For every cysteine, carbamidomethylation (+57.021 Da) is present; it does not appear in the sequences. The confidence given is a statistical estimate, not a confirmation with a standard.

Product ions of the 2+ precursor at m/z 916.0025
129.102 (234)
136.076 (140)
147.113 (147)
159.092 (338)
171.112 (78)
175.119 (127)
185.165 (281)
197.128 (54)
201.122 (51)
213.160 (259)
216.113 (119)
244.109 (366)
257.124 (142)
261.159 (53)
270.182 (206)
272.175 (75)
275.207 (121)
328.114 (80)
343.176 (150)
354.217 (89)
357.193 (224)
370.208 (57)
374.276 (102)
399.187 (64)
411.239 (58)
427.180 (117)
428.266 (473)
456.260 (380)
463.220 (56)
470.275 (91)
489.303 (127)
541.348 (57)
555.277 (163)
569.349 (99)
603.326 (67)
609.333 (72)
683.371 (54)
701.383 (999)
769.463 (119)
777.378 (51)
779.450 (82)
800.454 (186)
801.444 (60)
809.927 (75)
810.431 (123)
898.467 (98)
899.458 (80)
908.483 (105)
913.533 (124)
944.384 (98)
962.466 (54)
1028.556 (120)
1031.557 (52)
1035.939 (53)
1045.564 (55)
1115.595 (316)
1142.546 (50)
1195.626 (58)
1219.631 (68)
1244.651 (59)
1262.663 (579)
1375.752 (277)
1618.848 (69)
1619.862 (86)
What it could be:
#1 IVGWIFSDLVPDDVKK: confident, 99%
Modified residues: none | Theoretical neutral mass: 1829.9927 Da | Bond coverage: 13 of 15 | Neutral mass: 1829.990 Da
Peak labels: y6+ at 701.383, y11+ at 1262.663, a4+ at 428.266, b4+ at 456.260, int(GW) at 244.109, imm W at 159.092, y10+ at 1115.595, a2+ at 185.165, y12+ at 1375.752, b2+ at 213.160, y1-H2O+ at 129.102, int(GWI) at 357.193, b3+ at 270.182, y7+ at 800.454, int(PDDVK) at 555.277, int(VGW) at 343.176, y1+ at 147.113, y4+ at 489.303, y8+ at 913.533, y14++ isotope at 810.431, y2+ at 275.207, y9+ at 1028.556, int(GW-CO) at 216.113, int(VPDD) at 427.180, y3+ at 374.276, b5+ at 569.349, y14+ isotope at 1619.862, int(PDD) at 328.114, y14++ at 809.927, y14+ at 1618.848, y11-H2O+ at 1244.651, a5+ at 541.348, int(IFSD) at 463.220, int(VP) at 197.128, y6-H2O+ at 683.371, int(IF) at 261.159, b9+ at 1031.557

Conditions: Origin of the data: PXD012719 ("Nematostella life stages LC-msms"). Organism: Nematostella vectensis. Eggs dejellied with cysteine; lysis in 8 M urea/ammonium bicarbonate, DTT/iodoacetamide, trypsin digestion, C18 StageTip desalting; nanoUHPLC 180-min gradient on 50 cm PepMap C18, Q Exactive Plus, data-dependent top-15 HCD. Enzymatic digestion was performed using trypsin. The technique used to fragment the peptides was HCD.